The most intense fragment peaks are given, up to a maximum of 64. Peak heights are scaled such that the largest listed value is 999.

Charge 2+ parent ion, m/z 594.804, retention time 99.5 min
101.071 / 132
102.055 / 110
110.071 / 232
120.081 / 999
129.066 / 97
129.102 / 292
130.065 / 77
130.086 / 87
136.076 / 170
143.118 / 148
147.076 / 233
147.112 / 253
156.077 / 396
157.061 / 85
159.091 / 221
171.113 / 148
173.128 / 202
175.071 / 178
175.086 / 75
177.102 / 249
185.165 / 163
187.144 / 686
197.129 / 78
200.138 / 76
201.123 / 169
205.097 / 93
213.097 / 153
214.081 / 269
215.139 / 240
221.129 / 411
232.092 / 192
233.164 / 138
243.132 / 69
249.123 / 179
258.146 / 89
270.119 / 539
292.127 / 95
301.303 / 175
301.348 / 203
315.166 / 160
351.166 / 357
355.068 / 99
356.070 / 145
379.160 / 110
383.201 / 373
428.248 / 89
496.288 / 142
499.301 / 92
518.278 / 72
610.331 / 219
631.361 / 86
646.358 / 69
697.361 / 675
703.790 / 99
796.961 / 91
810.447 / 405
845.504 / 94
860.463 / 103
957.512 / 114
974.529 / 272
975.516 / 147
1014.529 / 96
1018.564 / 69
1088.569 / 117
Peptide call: SSGFLSNLLGGH - confident
Modified residues: none | Formula: C52H81N15O17 | Calculated monoisotopic mass: 1187.5935 Da | Bonds covered: 10 of 11 | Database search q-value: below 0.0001 | Protein match: Reticulophagy regulator 1 (Retreg1, Q8VE91) | Taxon: Mus musculus | Order taken from the database: none
Fragment annotation: 120.081 -> immonium F; 697.361 -> y7; 270.119 -> y3; 810.447 -> y8; 156.077 -> y1; 383.201 -> y4; 351.166 -> a4; 214.081 -> b3-H2O; 177.102 -> internal GF-CO; 147.076 -> a2; 110.071 -> immonium H; 610.331 -> y6; 173.128 -> internal LS-CO; 232.092 -> b3; 175.071 -> b2; 201.123 -> internal LS; 315.166 -> internal LSN; 213.097 -> y2; 171.113 -> internal LG; 143.118 -> internal LG-CO; 496.288 -> y5; 957.512 -> y9; 379.160 -> b4; 1014.529 -> y10; 292.127 -> internal SGF; 205.097 -> internal GF; 428.248 -> internal LSNL; 157.061 -> b2-H2O

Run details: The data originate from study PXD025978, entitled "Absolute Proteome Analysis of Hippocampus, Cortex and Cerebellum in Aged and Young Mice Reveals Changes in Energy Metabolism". Species: Mus musculus. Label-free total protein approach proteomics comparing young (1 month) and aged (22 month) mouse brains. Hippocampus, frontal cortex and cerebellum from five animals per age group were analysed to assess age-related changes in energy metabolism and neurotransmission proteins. Sample conditions: strain: C57BL/10J; extract: SDS lysate, MED FASP LysC and trypsin digest. The proteins were cleaved with trypsin. Which instrument and fragmentation? Q Exactive HF and HCD.